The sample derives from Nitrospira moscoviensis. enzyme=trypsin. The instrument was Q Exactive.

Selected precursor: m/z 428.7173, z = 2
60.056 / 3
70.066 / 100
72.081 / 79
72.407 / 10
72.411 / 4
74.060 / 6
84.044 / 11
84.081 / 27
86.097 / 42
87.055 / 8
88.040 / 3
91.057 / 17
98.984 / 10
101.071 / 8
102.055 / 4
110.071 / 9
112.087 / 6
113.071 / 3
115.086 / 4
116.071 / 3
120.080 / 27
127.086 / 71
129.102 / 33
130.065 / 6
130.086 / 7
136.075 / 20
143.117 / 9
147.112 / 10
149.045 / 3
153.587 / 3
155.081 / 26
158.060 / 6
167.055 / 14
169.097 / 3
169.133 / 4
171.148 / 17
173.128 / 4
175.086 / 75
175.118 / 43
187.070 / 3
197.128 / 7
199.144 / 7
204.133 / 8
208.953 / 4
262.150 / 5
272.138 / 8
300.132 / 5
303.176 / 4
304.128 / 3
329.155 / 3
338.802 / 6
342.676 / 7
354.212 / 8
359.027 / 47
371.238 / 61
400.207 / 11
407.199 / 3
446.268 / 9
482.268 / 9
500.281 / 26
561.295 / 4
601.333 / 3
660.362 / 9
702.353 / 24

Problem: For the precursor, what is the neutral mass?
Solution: 855.420 Da, from (m/z − 1.00728) × 2.

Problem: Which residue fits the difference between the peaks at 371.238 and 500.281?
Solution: The peaks are 129.043 apart, matching glutamate (E) with residue mass 129.043.

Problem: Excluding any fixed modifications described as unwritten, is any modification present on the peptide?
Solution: Yes, the peptide carries oxidation on W3.

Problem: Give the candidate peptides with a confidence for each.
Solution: GPW(ox)EPVR
ID confidence: fairly high

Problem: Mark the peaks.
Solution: y1+ = 175.118, y3+ = 371.238, y4+ = 500.281, y5+ = 702.353, y6++ = 400.207, b2+ = 155.081, y3-NH3+ = 354.212, y4-H2O+ = 482.268, y5-H2O++ = 342.676, a2+ = 127.086, a3+ = 329.155, int. PV-CO = 169.133, int. PV = 197.128, int. PW(ox)-CO = 272.138, int. PW(ox) = 300.132, P immonium = 70.066, V immonium = 72.081, E-H2O immonium = 84.044, E immonium = 102.055, R-NH3 immonium = 112.087

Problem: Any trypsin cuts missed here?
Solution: None present.

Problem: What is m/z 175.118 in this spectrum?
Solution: m/z 175.118 corresponds to y1+, i.e. the last residue (R), charge 1+.

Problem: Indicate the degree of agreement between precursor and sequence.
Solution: A theoretical m/z of 428.7192 puts the error at -4.5 ppm.